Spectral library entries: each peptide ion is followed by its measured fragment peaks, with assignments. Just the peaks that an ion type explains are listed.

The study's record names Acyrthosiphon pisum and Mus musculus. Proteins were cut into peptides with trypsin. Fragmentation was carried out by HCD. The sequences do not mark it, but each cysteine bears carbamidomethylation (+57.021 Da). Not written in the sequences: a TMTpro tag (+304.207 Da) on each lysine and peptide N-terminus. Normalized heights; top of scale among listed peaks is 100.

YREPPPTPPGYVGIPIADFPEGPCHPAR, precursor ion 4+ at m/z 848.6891
```text
mz[110.071] = 31.9 = H immonium
mz[120.081] = 43.6 = F immonium
mz[136.076] = 37.3 = Y immonium
mz[175.119] = 20.8 = y1
mz[305.215] = 12.8 = tag ion
mz[343.209] = 14.0 = y3
mz[397.209] = 24.9 = int. PIAD
mz[510.738] = 15.6 = y9++
mz[571.288] = 9.6 = int. PPGYVG
mz[573.319] = 13.3 = b7++
mz[698.881] = 26.4 = b10++
mz[780.413] = 38.6 = b11++
mz[794.373] = 25.7 = y7
mz[829.948] = 15.5 = b12++
mz[830.450] = 19.7 = b12++ M+1
mz[858.458] = 83.4 = b13++
mz[858.960] = 100.0 = b13++ M+1
mz[915.001] = 24.4 = b14++
mz[915.503] = 42.8 = b14++ M+1
mz[923.414] = 11.0 = y8
mz[1020.469] = 57.9 = y9
mz[1145.629] = 25.4 = b7
mz[1167.537] = 15.4 = y10
mz[1282.563] = 10.4 = y11
mz[1353.601] = 13.1 = y12
mz[1563.739] = 15.4 = y14
mz[1564.741] = 18.8 = y14 M+1
```
Reliability: almost certain, 99%

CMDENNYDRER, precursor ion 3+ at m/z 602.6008
```text
mz[112.087] = 20.7 = R-NH3 immonium
mz[136.076] = 21.4 = Y immonium
mz[175.119] = 78.7 = y1
mz[230.635] = 66.8 = y3++
mz[286.151] = 12.2 = y2-H2O
mz[304.162] = 26.9 = y2
mz[437.250] = 7.7 = a1
mz[443.236] = 24.4 = y3-NH3
mz[460.263] = 41.1 = y3
mz[465.245] = 59.4 = b1
mz[475.211] = 7.8 = y7-NH3++
mz[483.723] = 32.4 = y7++
mz[539.239] = 18.6 = y8-H2O++
mz[548.244] = 100.0 = y8++
mz[558.263] = 30.9 = y4-NH3
mz[596.286] = 22.8 = b2
mz[596.926] = 18.1 = precursor-NH3+++
mz[671.278] = 11.2 = y10++
mz[711.312] = 69.1 = b3
mz[721.326] = 28.2 = y5-NH3
mz[812.360] = 8.6 = a4
mz[816.334] = 8.6 = b10++
mz[835.369] = 25.6 = y6-NH3
mz[840.348] = 37.2 = b4
mz[949.413] = 24.0 = y7-NH3
mz[954.399] = 9.4 = b5
mz[1078.457] = 19.7 = y8-NH3
mz[1095.481] = 10.4 = y8
mz[1193.489] = 23.0 = y9-NH3
mz[1324.525] = 24.3 = y10-NH3
mz[1346.533] = 9.8 = b8
```
Reliability: almost certain, 99%